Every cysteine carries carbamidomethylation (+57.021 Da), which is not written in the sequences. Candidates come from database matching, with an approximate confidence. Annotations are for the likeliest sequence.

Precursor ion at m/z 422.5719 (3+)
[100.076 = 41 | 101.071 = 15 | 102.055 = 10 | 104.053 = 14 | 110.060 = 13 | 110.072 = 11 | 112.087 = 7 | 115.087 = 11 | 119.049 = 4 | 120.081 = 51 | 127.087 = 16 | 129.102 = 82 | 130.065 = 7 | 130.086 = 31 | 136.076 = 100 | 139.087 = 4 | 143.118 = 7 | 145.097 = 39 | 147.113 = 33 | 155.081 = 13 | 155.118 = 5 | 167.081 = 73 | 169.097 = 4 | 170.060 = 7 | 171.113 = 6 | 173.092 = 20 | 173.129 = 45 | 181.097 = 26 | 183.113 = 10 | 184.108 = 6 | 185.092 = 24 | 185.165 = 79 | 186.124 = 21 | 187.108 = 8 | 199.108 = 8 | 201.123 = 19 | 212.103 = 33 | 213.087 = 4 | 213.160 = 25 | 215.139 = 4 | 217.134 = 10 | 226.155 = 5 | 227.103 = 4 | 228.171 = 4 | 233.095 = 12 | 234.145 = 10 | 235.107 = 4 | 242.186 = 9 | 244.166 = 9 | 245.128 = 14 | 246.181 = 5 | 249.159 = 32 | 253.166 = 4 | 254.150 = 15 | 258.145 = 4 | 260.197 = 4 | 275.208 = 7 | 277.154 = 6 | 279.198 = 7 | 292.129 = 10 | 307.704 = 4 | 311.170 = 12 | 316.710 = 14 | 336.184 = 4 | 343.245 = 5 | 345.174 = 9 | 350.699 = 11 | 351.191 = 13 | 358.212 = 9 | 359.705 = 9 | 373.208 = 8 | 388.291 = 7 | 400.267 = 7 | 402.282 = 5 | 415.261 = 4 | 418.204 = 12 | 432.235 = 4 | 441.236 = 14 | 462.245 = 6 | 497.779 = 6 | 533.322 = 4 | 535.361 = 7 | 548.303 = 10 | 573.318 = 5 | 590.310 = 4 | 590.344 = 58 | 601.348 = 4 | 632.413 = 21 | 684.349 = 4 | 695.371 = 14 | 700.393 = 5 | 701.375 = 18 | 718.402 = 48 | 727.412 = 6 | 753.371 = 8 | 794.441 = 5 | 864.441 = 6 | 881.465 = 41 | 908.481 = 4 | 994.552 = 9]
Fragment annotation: [(147.113, "y1 +K"), (246.181, "y2 +V"), (402.282, "y3 +R"), (533.322, "y4 +M"), (590.344, "y5 +G"), (718.402, "y6 +Q"), (359.705, "y6^2"), (881.465, "y7 +Y"), (441.236, "y7^2"), (994.552, "y8 +L"), (497.779, "y8^2"), (173.092, "b2 +AT"), (548.303, "b5 +VLY"), (129.102, "y1-H2O"), (130.086, "y1-NH3"), (228.171, "y2-H2O"), (573.318, "y5-NH3"), (701.375, "y6-NH3"), (351.191, "y6-NH3^2"), (155.081, "b2-H2O"), (254.150, "b3-H2O"), (145.097, "a2"), (244.166, "a3"), (101.071, "imm Q"), (104.053, "imm M"), (112.087, "imm R-NH3"), (136.076, "imm Y")]
Proposed peptide: ATVLYQGMRVK
Assignment confidence: 0.99
Modifications: none
Formula: C56H96N16O15S
Share of listed intensity explained: 40%
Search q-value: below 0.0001

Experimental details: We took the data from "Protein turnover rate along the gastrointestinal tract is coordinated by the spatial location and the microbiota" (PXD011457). organism=Mus musculus. Conditions of this sample: fraction: SAX fraction pH 11. Proteolytic enzyme: trypsin. Fragmentation technique: HCD.